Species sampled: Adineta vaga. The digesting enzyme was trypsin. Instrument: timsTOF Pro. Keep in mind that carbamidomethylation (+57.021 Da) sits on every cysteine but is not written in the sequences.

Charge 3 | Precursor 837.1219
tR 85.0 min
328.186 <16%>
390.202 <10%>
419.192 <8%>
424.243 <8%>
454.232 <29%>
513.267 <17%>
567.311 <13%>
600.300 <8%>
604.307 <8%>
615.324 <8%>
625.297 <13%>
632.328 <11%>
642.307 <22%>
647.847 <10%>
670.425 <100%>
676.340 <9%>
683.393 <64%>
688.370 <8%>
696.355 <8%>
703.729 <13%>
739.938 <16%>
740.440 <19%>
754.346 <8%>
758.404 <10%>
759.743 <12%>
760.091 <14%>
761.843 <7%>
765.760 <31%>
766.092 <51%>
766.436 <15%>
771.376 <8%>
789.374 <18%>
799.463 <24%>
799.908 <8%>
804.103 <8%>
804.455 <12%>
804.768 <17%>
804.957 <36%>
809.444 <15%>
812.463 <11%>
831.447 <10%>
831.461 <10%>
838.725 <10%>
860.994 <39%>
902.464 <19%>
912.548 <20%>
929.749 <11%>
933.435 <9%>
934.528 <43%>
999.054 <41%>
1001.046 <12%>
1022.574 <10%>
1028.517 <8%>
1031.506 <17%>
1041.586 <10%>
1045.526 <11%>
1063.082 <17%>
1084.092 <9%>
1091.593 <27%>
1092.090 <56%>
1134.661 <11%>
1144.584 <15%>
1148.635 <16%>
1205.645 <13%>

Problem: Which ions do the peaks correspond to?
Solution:
* 670.425 = y7
* 799.463 = y8
* 912.548 = y9
* 1041.586 = y10
* 683.393 = y13^2
* 739.938 = y14^2
* 804.455 = y15^2
* 860.994 = y16^2
* 934.528 = y17^2
* 999.054 = y18^2
* 1063.082 = y19^2
* 1091.593 = y20^2
* 765.760 = y21^3
* 1205.645 = y22^2
* 804.103 = y22^3
* 328.186 = b3
* 513.267 = b5
* 642.307 = b6
* 789.374 = b7
* 902.464 = b8
* 1031.506 = b9
* 1144.584 = b10
* 771.376 = b7-18
* 831.447 = precursor-17^3
* 390.202 = int EFI
* 454.232 = int PQVE
* 567.311 = int PQVEL
* 696.355 = int PQVELE
* 740.440 = y14^2+i
* 766.092 = y21^3+i
* 1092.090 = y20^2+i

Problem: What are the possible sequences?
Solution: VDLGQEFIELPQVELEPGGALKK
Confidence in the match: confident, 99%